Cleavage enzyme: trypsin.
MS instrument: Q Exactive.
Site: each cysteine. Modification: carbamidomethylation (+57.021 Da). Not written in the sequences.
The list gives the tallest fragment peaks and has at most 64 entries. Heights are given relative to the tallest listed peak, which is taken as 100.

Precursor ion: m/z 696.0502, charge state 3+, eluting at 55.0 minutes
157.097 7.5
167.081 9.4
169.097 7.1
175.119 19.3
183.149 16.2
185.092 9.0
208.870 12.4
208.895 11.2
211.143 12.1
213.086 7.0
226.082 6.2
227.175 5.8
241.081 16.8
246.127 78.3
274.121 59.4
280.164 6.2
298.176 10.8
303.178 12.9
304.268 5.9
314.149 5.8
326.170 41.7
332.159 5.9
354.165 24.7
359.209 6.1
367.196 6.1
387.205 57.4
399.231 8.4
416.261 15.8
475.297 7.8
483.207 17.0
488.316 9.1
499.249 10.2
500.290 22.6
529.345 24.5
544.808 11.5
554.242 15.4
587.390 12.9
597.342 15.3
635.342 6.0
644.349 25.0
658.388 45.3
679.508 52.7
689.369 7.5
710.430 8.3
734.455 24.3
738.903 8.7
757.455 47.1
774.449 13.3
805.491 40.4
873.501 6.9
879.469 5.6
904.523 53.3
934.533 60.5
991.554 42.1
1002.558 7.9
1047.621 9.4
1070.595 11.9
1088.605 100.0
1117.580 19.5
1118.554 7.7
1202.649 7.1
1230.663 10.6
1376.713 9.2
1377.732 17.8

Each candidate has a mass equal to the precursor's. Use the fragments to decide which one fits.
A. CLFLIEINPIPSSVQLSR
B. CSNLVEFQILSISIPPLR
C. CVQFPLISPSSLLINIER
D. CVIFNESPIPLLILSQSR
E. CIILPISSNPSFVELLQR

Chosen: E (CIILPISSNPSFVELLQR).

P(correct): 0.99
Peak identities: 1088.61 [y9+], 246.13 [a2+], 274.12 [b2+], 387.21 [b3+], 904.52 [y7+], 757.46 [y6+], 658.39 [y5+], 991.55 [y8+], 529.35 [y4+], 500.29 [b4+], 175.12 [y1+], 183.15 [internal LP-CO], 416.26 [y3+], 597.34 [b5+], 303.18 [y2+], 211.14 [internal LP], 1070.60 [y9-H2O+], 544.81 [y9++], 298.18 [internal PIS], 499.25 [internal PISSN], 167.08 [internal PS-H2O], 1376.71 [y12+], 185.09 [internal PS], 399.23 [y3-NH3+], 710.43 [b6+], 157.10 [internal PS-CO], 1202.65 [y10+], 280.16 [internal PIS-H2O], 359.21 [a3+], 332.16 [internal PSF], 227.18 [internal II], 314.15 [internal PSF-H2O]